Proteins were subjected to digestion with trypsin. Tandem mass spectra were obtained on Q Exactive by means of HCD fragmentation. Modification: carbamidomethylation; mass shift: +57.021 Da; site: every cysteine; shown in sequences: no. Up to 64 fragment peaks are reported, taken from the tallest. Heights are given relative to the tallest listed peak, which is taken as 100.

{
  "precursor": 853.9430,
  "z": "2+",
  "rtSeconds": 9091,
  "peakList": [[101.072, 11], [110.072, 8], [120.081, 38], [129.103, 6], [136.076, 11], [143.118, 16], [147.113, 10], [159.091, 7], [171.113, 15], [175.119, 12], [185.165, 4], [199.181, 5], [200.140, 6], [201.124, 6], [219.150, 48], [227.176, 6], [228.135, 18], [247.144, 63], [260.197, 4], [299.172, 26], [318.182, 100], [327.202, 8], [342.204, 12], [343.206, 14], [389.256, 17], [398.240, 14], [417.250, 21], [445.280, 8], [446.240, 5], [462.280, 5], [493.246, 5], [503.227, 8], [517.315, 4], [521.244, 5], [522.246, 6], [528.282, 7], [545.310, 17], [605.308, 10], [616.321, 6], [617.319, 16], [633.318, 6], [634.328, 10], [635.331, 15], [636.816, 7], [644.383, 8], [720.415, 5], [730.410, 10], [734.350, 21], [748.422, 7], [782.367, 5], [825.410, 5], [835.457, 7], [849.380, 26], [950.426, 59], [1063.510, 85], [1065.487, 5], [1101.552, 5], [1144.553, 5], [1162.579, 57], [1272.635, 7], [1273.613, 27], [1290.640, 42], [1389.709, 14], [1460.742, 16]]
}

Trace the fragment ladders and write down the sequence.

Precursor m/z = 853.9430, charge = 2+, neutral mass = 1705.871 Da.

From a start of water plus a proton (19.018), the y ions read from the C-terminal end:
y1 147.113: +128.095 = K
y2 260.197: +113.084 = L/I
y4 445.280: +185.083 = a gap that could be A + N, or G + Q
y5 605.308: +160.028 = C(+57.02)
y6 734.350: +129.042 = E
y7 849.380: +115.030 = D
y8 950.426: +101.046 = T
y9 1063.510: +113.084 = L/I
y10 1162.579: +99.069 = V
y11 1290.640: +128.061 = Q
y12 1389.709: +99.069 = V
y13 1460.742: +71.033 = A
Subtract the last y ion from the whole peptide (MH+): 246.14 = a gap that could be F + V

The b ions, taken from the N-terminus, build up from a proton (1.007):
b2 247.144: +246.137 = a gap that could be F + V
b3 318.182: +71.038 = A
b4 417.250: +99.068 = V
b5 545.310: +128.060 = Q
b6 644.383: +99.073 = V

These singly charged ions give only part of the sequence: <246.137>AVQVLTDEC<185.083>LK. Any L could be I.

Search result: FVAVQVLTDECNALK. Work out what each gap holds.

- FV: calculated 246.137, observed 246.137
- NA: calculated 185.080, observed 185.083
Calculated mass 1705.871 Da; observed 1705.871 Da.

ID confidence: near certain, 99%
Fragment assignments: Q immonium 101.07 | F immonium 120.08 | y1-H2O 129.10 | int VA-CO 143.12 | y1 147.11 | int VA 171.11 | int VQ-CO 200.14 | a2 219.15 | int VQ 228.14 | b2 247.14 | y2 260.20 | int AVQ 299.17 | b3 318.18 | int VQV 327.20 | a4 389.26 | int VAVQ 398.24 | b4 417.25 | y4 445.28 | a5 517.32 | b5-NH3 528.28 | b5 545.31 | y5 605.31 | y11-H2O^2+ 636.82 | b6 644.38 | y6 734.35 | y7 849.38 | y8 950.43 | y9 1063.51 | y10 1162.58 | y11-H2O 1272.64 | y11-NH3 1273.61 | y11 1290.64 | y12 1389.71 | y13 1460.74